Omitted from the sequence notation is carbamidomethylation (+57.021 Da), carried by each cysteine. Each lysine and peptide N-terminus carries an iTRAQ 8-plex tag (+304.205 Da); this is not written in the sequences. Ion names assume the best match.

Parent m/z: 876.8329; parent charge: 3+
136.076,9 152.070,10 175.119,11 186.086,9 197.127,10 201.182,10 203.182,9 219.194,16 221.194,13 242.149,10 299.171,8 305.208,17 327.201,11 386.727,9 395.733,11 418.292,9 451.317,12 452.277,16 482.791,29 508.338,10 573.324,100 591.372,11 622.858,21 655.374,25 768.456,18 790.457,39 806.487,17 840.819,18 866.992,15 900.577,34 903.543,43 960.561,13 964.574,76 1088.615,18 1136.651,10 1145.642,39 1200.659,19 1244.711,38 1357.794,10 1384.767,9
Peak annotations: -
First choice: no confident match

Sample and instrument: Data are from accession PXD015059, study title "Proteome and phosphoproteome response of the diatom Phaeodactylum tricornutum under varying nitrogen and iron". The origin of the sample is Phaeodactylum tricornutum. Experimental condition: material: cells. Protease for the digest: trypsin. The peptides were measured on LTQ Orbitrap Velos.